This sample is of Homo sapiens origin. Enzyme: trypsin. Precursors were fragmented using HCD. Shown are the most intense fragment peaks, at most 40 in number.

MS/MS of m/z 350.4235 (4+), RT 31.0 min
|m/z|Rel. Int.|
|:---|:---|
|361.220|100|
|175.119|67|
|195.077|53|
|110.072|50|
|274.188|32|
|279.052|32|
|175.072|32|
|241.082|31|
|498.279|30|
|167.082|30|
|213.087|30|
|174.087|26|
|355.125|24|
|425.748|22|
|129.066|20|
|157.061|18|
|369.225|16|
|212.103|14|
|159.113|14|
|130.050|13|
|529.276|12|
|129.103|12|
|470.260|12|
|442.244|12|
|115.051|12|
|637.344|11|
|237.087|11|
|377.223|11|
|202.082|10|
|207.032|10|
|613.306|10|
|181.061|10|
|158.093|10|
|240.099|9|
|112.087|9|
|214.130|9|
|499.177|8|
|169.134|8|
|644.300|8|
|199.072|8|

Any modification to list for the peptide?
None.

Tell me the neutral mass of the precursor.
Neutral mass: 1397.665 Da; formula: (m/z − 1.00728) × 4.

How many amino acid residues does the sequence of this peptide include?
12 amino acid residues.

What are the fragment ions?
| m/z | ion |
|---|---|
| 175.119 | y1 +R |
| 274.188 | y2 +V |
| 361.220 | y3 +S |
| 498.279 | y4 +H |
| 613.306 | y5 +D |
| 470.260 | y8^2+ +GLR |
| 158.093 | y1-NH3 |
| 240.099 | b2-H2O |
| 241.082 | b2-NH3 |
| 355.125 | b3-H2O |
| 499.177 | b5-H2O |
| 442.244 | internal GLRD |
| 110.072 | imm. H |
| 112.087 | imm. R-NH3 |

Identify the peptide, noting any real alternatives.
QEDSGLRDHSVR
ID confidence: 99%